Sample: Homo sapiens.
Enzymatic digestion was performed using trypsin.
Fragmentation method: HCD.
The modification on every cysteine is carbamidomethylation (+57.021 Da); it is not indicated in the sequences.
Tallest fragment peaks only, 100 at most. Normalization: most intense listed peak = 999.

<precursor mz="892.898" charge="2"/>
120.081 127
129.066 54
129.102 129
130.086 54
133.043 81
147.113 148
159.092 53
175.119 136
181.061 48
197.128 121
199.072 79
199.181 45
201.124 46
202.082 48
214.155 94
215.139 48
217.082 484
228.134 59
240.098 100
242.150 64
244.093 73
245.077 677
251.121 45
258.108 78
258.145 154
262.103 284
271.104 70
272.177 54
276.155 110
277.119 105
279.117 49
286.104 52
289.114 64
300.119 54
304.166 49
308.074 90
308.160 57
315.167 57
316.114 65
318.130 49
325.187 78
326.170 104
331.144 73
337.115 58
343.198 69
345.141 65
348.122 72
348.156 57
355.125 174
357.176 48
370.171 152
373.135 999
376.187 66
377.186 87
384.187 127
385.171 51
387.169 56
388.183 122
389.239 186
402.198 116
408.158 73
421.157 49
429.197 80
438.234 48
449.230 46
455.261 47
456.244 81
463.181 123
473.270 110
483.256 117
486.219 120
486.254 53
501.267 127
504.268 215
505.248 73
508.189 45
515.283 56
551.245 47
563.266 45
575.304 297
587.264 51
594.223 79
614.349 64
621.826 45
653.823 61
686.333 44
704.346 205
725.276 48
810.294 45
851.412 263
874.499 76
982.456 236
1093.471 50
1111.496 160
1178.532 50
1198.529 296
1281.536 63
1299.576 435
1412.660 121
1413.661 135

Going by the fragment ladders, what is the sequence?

The neutral mass of the precursor (m/z 892.898, 2+) is 1783.781 Da.

y ladder, read from the C-terminal end, beginning with water plus a proton (19.018):
y1 147.113: +128.095 = K
y2 276.155: +129.042 = E
y3 389.239: +113.084 = L/I
y4 504.268: +115.029 = D
y5 575.304: +71.036 = A
y6 704.346: +129.042 = E
y7 851.412: +147.066 = F
y8 982.456: +131.044 = M
y9 1111.496: +129.040 = E
y10 1198.529: +87.033 = S
y11 1299.576: +101.047 = T
y12 1412.660: +113.084 = L/I
MH+ exceeds the last y ion by 372.13, corresponding to a gap that this step does not resolve

b ladder as read from the N-terminus, with a proton (1.007) as the base:
b2 245.077: +244.070 = a mass that would fit D + E, or M(+15.99) + P
b3 373.135: +128.058 = Q
b4 486.219: +113.084 = L/I
b5 587.264: +101.045 = T
b? 1281.536: +694.272 = a gap that this step does not resolve

Together the steps give (244.070 Da)QLTSEMFEADLEK, with each open stretch written as its mass. L = Leu or Ile.

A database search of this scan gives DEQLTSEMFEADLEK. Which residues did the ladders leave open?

- DE: calculated 244.070, observed 244.070
The peptide's calculated mass is 1783.782 Da.

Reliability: firm, 99%
Peak assignments:
mz,ion
147.113,y1 +K
276.155,y2 +E
389.239,y3 +L
504.268,y4 +D
575.304,y5 +A
704.346,y6 +E
851.412,y7 +F
982.456,y8 +M
1111.496,y9 +E
1198.529,y10 +S
1299.576,y11 +T
1412.660,y12 +L
245.077,b2 +DE
373.135,b3 +Q
486.219,b4 +L
587.264,b5 +T
1281.536,b11
129.102,y1-H2O
130.086,y1-NH3
258.145,y2-H2O
486.254,y4-H2O
686.333,y6-H2O
355.125,b3-H2O
217.082,a2
345.141,a3
197.128,LT-H2O internal
214.155,QL-CO internal
215.139,LT internal
240.098,EQ-H2O internal
242.150,QL internal
251.121,MF-CO internal
258.108,EQ internal
277.119,FE internal
279.117,MF internal
300.119,TSE-H2O internal
316.114,EAD internal
318.130,TSE internal
325.187,QLT-H2O internal
343.198,QLT internal
348.122,SEM internal
348.156,FEA internal
408.158,EMF internal
429.197,EADL internal
463.181,FEAD internal
120.081,immonium F
1413.661,y12 M+1